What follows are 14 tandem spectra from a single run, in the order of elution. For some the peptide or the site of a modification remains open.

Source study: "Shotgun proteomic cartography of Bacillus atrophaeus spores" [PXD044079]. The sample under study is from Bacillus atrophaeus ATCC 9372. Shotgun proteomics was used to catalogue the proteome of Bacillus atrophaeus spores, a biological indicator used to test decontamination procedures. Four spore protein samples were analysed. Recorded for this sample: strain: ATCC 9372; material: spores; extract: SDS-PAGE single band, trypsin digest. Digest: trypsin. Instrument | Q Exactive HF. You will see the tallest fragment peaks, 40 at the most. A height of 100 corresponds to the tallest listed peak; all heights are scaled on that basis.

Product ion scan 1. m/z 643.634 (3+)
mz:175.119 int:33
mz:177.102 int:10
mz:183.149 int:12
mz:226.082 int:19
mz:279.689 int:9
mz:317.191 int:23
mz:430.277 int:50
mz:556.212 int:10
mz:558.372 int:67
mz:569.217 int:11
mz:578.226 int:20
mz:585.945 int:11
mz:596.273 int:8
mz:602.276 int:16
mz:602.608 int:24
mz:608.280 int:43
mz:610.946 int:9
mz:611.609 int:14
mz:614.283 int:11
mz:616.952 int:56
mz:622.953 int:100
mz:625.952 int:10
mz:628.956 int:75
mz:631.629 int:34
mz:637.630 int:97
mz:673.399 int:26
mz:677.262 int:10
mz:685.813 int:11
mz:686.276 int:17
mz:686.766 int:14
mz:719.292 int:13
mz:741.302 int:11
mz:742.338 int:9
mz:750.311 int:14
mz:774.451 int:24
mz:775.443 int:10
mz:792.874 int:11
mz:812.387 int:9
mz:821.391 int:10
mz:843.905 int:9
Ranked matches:
- ENTTIVEGSGETDKIAAR plus a calcium ion in place of two protons (+37.947 Da), site not determined (40%)
- other (60%)
Peak assignments:
y1	175.12
b2-H2O	226.08
y5^2	279.69
y3	317.19
y4	430.28
y5	558.37
p-H2O^3	637.63
y6	673.40
y13^2	685.81
b14-H2O^2	741.30
b14^2	750.31
y7	774.45
y15^2	792.87

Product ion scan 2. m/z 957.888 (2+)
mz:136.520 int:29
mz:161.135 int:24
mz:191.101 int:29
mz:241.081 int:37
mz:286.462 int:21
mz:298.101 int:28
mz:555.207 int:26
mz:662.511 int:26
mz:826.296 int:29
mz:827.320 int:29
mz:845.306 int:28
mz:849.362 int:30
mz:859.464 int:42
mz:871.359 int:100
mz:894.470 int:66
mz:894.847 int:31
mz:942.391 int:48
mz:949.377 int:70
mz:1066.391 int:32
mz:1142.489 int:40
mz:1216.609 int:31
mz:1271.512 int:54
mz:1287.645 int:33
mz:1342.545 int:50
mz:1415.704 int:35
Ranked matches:
- QGEEEAEEAAPETETTTA and a sodium ion in place of a proton (+21.982 Da), position not fixed by the fragments (40%)
- other (60%)
Peak assignments:
y2	191.10
b3-NH3	298.10
b5-H2O	555.21
y8	871.36
y9	942.39
p-NH3^2	949.38
y11	1142.49
y12	1271.51
y13	1342.55

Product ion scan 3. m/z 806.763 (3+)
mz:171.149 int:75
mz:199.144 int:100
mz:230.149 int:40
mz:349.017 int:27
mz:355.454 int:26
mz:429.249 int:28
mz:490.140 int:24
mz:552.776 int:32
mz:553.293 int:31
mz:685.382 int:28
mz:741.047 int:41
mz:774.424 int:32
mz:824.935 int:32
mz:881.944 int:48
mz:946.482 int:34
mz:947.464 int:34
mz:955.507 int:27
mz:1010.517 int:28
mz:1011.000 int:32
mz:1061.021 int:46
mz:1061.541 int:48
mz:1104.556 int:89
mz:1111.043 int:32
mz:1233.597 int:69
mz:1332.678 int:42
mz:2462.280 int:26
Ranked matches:
- VVVTKEN(deam)TTIVEGSGETDKIAAR (80%)
- other (20%)
Peak assignments:
a2	171.15
b2	199.14
int. TK	230.15
y11^2	552.78
y17^2	881.94
y18^2	946.48
b9-H2O	955.51
y19^2	1010.52
y20^2	1061.02
y11	1104.56
y12	1233.60
y13	1332.68

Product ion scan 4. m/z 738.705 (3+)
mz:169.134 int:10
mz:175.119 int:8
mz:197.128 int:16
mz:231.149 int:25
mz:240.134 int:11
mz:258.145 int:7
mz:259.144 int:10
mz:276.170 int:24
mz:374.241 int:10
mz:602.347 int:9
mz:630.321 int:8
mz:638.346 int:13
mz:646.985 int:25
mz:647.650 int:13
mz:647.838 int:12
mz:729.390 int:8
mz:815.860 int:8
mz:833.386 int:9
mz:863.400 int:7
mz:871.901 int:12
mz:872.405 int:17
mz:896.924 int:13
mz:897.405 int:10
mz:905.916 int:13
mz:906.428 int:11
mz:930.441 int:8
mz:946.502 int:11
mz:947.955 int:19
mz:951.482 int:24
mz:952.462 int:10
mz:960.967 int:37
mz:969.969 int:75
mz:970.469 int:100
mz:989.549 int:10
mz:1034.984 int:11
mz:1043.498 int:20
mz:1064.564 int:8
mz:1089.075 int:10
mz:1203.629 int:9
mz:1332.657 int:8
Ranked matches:
- KFPVLNTSIDDKTDEVVQK + a calcium ion in place of two protons (+37.947 Da) (site open) (40%)
- other (60%)
Peak assignments:
int. PV-CO	169.13
int. PV	197.13
y2-NH3	258.15
b2-NH3	259.14
b2	276.17
y3	374.24
y5	602.35
y15-NH3^2	863.40
y15^2	871.90
y15^2 M+1	872.41
y8	946.50
y17-H2O^2	960.97
y17^2	969.97
b17^2	970.47
y18-NH3^2	1034.98
y18^2	1043.50

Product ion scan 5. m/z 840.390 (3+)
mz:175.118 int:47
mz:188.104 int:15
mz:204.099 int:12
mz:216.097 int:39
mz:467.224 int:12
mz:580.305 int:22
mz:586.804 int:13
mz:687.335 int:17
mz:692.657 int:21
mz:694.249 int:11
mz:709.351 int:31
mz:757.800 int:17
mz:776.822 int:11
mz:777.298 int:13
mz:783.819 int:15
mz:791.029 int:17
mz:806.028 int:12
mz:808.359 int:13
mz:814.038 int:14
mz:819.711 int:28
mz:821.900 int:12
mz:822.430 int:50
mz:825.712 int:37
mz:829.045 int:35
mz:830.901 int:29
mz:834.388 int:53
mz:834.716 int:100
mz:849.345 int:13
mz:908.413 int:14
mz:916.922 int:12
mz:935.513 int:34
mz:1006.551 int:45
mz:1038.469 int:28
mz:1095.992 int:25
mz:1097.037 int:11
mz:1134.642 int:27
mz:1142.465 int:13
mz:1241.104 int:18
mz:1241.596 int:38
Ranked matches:
- NTLDKDNTENSDKALLEIYER and a calcium ion in place of two protons (+37.947 Da), position not fixed by the fragments (90%)
Source protein: DNA-directed RNA polymerase subunit beta (rpoB, A0ABM5M3Q1) | Protein's organism: Bacillus atrophaeus
Peak assignments:
y1	175.12
a2	188.10
b2	216.10
y3	467.22
y4	580.31
b6	687.34
y5	709.35
b14-H2O^2	783.82
y6	822.43
p-H2O^3	834.39
p-NH3^3	834.72
y15-NH3^2	908.41
y15^2	916.92
y7	935.51
y8	1006.55
y17^2	1038.47
y18^2	1095.99
y9	1134.64

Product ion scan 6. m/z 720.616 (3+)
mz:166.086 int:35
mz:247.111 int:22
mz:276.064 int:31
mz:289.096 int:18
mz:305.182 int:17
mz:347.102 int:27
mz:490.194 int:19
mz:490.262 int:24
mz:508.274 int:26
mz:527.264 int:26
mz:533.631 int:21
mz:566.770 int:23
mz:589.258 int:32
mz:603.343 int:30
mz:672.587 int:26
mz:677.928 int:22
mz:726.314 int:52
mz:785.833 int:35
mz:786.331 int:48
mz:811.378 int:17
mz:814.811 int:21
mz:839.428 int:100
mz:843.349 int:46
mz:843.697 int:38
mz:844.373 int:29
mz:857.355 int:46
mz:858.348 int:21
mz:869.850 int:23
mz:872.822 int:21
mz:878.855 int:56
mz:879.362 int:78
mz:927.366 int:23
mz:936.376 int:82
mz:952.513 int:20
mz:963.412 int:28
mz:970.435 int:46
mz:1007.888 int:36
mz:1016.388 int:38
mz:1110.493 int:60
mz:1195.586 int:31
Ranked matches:
- GAC(cam)DADYC(cam)DYSLQIGQTGK, carrying a calcium ion in place of two protons (+37.947 Da) at an undetermined site (40%)
- other (60%)
Peak assignments:
b3	289.10
y3	305.18
int. AC(cam)D	347.10
y5	490.26
y6	603.34
y17^3	677.93
y13^2	785.83
y13^2 M+1	786.33
y14^2	843.35
y15-H2O^2	869.85
y15^2	878.86
y15^2 M+1	879.36
y16-H2O^2	927.37
y16^2	936.38
y17-NH3^2	1007.89
y17^2	1016.39

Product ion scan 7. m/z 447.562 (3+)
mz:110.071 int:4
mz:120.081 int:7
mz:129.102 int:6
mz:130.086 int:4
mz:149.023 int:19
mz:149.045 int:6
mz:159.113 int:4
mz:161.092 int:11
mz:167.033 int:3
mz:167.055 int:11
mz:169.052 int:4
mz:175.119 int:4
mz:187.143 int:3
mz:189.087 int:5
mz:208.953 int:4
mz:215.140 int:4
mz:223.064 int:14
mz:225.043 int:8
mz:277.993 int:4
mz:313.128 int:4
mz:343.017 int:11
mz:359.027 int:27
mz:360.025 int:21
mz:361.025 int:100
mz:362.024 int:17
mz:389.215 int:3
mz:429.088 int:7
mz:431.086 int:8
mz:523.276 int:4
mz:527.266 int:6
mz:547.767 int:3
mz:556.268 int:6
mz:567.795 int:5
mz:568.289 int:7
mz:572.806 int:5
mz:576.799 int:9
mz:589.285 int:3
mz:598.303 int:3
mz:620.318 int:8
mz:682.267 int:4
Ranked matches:
- TSVAIDTILNQK plus a calcium ion in place of two protons (+37.947 Da), site not determined (40%)
- other (60%)
Peak assignments:
y1-H2O	129.10
y1-NH3	130.09
a2	161.09
b2	189.09
y3	389.22
y9^2	527.27
y10-H2O^2	567.80
y10-NH3^2	568.29
y10^2	576.80
y11^2	620.32

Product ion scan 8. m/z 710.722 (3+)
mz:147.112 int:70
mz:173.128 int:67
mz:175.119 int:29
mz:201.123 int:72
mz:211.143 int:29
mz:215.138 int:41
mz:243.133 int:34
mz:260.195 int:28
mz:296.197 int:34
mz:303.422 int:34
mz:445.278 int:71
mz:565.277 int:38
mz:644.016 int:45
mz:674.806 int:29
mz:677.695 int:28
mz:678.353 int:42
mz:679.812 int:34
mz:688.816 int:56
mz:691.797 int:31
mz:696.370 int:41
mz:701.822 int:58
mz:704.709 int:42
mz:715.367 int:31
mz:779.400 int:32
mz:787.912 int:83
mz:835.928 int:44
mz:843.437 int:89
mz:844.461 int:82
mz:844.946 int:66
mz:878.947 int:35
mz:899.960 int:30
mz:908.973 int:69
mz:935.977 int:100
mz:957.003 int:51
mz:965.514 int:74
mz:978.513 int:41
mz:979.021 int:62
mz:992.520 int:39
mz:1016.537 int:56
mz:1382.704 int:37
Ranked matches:
- VTLELGGKSPNIILPDANLK, carrying a calcium ion in place of two protons (+37.947 Da) at an undetermined site (40%)
- other (60%)
Peak assignments:
y1	147.11
a2	173.13
b2	201.12
int. LP	211.14
int. TL	215.14
int. LE	243.13
y2	260.20
b3-H2O	296.20
y4	445.28
y18^3	644.02
y19^3	677.70
p-H2O^3	704.71
y15-NH3^2	779.40
y15^2	787.91
b16^2	843.44
y17-H2O^2	899.96
y17^2	908.97
b18^2	935.98
y18-NH3^2	957.00
y18^2	965.51
b19^2	992.52
y9-H2O	1016.54

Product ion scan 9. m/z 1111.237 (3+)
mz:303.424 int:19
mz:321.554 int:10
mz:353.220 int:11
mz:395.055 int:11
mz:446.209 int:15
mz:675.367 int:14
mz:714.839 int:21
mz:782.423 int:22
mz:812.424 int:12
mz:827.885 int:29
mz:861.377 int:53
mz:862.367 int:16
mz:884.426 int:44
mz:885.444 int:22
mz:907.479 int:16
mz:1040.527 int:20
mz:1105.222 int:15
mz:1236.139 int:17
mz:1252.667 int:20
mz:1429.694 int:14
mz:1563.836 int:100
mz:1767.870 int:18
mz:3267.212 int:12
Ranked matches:
- KAMDSVGGDPDKINPEIPVDLVIDHSVQVDK as its M+1 isotope (90%)
Share of listed intensity explained: 72% | Source protein: Aconitate hydratase (BATR1942_07030, A0ABM5LX00) | Protein's organism: Bacillus atrophaeus
Peak assignments:
b4	446.21
y6	675.37
b14^2	714.84
y14^2	782.42
y7	812.42
b16^2	827.89
b9	861.38
b17^2	884.43
y9	1040.53
p-NH3^3	1105.22
y11	1252.67
y14	1563.84
b17	1767.87

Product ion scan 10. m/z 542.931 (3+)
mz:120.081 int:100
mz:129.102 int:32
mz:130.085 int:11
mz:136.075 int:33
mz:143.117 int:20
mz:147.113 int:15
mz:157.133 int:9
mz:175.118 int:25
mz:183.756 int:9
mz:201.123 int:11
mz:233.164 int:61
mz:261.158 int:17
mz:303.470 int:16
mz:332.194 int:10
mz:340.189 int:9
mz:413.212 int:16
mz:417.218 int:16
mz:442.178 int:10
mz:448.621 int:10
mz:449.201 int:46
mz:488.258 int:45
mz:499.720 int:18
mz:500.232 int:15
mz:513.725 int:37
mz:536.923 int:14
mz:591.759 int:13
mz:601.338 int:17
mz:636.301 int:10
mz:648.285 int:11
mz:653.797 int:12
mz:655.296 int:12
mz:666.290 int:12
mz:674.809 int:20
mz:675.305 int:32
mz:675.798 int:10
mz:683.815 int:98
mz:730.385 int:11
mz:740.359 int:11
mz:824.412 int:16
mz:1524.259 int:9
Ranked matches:
- FIAILGEDELAQNR and a calcium ion in place of two protons (+37.947 Da), position not fixed by the fragments (90%)
Source protein: Histidine--tRNA ligase (hisS, A0ABM5LZI4) | Protein's organism: Bacillus atrophaeus
Peak assignments:
Imm-F	120.08
y1	175.12
a2	233.16
b2	261.16
b3	332.19
y3	417.22
y7^2	442.18
y4	488.26
p-H2O^3	536.92
y10^2	591.76
y5	601.34
y12-H2O^2	674.81
y12-NH3^2	675.31
y12^2	683.82
y6	730.39
y13^2	740.36

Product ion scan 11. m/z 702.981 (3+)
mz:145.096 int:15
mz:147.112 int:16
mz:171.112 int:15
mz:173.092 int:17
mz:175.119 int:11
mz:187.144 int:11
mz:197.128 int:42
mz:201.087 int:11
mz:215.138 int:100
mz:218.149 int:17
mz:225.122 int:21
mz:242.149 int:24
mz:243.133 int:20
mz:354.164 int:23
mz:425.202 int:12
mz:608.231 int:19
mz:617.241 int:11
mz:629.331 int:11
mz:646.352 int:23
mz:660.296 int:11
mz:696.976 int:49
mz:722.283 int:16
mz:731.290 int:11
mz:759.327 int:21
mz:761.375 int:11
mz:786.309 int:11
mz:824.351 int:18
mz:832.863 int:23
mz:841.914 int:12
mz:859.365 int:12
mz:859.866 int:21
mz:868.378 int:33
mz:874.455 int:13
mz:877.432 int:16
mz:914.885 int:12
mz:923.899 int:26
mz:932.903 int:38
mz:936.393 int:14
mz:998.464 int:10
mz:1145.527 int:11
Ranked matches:
- ELEAFAQFGSDLDQATQAK with a calcium ion in place of two protons (+37.947 Da); the site is not settled (90%)
Source protein: ATP synthase subunit alpha (atpA, A0ABM5M297) | Protein's organism: Bacillus atrophaeus
Peak assignments:
int. AT-CO	145.10
y1	147.11
int. AT	173.09
int. EA	201.09
a2	215.14
y2	218.15
b2-H2O	225.12
b2	243.13
b3-H2O	354.16
b4-H2O	425.20
y6	646.35
p-H2O^3	696.98
y14^2	759.33
y7	761.38
y15-NH3^2	824.35
y15^2	832.86
y16-H2O^2	859.37
y16-NH3^2	859.87
y16^2	868.38
y8	874.46
y17-H2O^2	923.90
y17^2	932.90

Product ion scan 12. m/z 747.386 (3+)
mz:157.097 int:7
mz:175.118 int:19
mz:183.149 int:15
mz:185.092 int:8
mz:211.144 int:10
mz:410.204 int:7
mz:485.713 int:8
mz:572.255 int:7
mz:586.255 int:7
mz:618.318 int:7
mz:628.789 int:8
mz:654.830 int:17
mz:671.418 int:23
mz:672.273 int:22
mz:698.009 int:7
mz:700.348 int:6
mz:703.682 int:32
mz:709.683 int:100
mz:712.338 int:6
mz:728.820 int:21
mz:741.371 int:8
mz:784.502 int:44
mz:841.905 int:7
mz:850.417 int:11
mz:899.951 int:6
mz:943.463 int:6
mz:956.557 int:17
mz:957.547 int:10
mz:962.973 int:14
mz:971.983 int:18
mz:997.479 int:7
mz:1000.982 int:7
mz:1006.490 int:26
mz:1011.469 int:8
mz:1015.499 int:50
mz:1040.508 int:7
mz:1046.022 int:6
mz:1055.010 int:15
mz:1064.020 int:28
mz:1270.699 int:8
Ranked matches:
- IPSGSVYIDGSGIGDIGNIVLR + a potassium ion in place of a proton (+37.956 Da) (site open) (90%)
Source protein: Ribonuclease J (rnj, A0ABM5LVU7) | Protein's organism: Bacillus atrophaeus
Peak assignments:
int. PS-CO	157.10
y1	175.12
a2	183.15
int. PS	185.09
b2	211.14
y6	671.42
y21^3	709.68
y14^2	712.34
p-H2O^3	741.37
y7	784.50
y16-NH3^2	841.91
y16^2	850.42
y17^2	899.95
y18^2	943.46
y9	956.56
y19-H2O^2	962.97
y19^2	971.98
y20-H2O^2	1006.49
y20^2	1015.50
y21-H2O^2	1055.01
y21^2	1064.02
y13	1270.70

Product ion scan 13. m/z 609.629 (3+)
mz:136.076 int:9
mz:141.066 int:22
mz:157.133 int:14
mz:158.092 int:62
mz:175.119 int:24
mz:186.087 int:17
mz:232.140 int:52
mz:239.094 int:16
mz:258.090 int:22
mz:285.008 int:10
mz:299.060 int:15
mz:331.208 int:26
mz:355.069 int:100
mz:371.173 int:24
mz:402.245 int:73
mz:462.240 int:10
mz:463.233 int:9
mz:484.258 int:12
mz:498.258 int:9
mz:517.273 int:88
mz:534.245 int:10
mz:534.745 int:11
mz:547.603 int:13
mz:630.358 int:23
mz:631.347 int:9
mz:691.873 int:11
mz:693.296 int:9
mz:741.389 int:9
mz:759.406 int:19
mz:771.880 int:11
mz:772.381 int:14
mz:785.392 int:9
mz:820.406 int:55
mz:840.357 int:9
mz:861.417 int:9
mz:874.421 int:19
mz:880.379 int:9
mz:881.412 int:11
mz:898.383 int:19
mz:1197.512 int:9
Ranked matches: unidentified

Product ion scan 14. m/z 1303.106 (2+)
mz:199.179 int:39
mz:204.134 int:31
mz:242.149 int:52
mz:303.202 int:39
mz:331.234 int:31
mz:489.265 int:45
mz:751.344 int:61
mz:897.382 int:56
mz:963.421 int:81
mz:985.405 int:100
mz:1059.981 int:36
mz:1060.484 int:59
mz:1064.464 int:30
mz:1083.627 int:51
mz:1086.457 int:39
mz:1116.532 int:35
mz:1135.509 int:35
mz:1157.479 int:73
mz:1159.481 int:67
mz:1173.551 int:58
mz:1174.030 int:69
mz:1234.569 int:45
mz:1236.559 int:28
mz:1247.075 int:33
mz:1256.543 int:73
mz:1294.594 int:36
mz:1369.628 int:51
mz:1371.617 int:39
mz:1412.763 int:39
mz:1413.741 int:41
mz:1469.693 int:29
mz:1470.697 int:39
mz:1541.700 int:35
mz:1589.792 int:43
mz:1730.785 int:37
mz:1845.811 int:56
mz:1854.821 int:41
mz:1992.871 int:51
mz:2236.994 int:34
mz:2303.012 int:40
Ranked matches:
- IQQGWFDFDVIVATPDMMGEVGK with a sodium ion in place of a proton (+21.982 Da) (unlocalised) (90%)
Source protein: Large ribosomal subunit protein uL1 (rplA, A0ABM5M3P5) | Protein's organism: Bacillus atrophaeus
Peak assignments:
y2	204.13
b2	242.15
y3	303.20
y5	489.27
y7	751.34
y9	963.42
y10	1064.46
y11	1135.51
b9	1159.48
y21-NH3^2	1174.03
y12	1234.57
p-NH3^2	1294.59
b11	1371.62
b12	1470.70
y16	1730.79
y17	1845.81
y18	1992.87
b20	2303.01